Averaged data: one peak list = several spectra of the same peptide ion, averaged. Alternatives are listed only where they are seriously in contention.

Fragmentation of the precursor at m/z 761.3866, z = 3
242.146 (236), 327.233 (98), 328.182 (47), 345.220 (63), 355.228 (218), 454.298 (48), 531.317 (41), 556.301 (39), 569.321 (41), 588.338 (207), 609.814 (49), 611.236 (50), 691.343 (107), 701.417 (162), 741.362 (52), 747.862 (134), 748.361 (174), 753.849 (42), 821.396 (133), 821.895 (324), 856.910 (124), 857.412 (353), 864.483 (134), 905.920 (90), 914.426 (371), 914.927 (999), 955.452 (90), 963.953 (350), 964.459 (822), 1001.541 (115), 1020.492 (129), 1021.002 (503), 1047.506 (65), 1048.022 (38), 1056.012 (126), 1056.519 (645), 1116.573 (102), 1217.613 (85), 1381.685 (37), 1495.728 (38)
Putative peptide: AVALVDAFN(deam)YTDHYLGSVLGR (high)
Modifications: deamidation on N9 | Calculated mass: 2281.1379 Da | Bonds covered: 15 of 20 | Order not shown by the fragments: A1-V2, N9-Y10, S17-V18, L19-R21
Fragment ions: 345.220 (y3+) | 531.317 (y5+) | 588.338 (y6+) | 701.417 (y7+) | 864.483 (y8+) | 1001.541 (y9+) | 1116.573 (y10+) | 1217.613 (y11+) | 1495.728 (y13+) | 748.361 (y13++) | 821.895 (y14++) | 857.412 (y15++) | 914.927 (y16++) | 964.459 (y17++) | 1021.002 (y18++) | 1056.519 (y19++) | 242.146 (b3+) | 355.228 (b4+) | 454.298 (b5+) | 569.321 (b6+) | 328.182 (y3-NH3+) | 905.920 (y16-H2O++) | 955.452 (y17-H2O++) | 1048.022 (y19-NH3++) | 1047.506 (b10-H2O+) | 327.233 (a4+)

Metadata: Taxonomy: Zea mays. Peptides were fragmented with CID.